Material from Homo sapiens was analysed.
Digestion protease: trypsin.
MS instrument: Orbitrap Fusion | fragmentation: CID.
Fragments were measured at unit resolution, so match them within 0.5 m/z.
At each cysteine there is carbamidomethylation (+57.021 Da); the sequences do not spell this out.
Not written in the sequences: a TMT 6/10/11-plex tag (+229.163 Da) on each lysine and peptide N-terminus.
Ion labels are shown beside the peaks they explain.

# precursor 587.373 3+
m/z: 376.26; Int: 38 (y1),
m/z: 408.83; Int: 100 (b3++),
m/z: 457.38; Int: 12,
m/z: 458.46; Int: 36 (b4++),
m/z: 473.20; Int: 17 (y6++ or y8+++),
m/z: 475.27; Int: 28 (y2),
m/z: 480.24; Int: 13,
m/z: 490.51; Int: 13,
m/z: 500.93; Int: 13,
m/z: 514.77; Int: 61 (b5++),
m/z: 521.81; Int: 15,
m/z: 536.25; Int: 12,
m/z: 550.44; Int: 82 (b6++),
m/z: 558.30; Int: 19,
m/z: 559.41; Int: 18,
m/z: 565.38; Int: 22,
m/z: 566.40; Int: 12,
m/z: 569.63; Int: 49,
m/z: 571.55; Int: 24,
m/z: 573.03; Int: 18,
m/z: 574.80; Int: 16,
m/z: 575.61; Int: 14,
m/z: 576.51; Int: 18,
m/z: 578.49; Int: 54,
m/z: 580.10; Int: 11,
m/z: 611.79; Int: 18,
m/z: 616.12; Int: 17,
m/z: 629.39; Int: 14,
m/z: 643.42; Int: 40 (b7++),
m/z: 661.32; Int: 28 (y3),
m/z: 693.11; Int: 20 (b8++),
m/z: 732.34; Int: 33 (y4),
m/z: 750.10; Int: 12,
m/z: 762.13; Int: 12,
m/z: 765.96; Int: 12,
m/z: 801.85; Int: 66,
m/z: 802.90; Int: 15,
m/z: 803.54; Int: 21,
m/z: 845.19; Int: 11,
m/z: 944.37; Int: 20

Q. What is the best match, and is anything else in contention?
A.
* NKDVLAWVK [0.99]

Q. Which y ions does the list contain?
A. y1, y2, y3 and y4.

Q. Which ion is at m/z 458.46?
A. Ion b4++ is the peak at m/z 458.46: the first 4 residues (NKDV), charge 2+.

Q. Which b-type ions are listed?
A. b3, b4, b5, b6, b7 and b8.

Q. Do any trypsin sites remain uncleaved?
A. Missed sites: 1, after K2.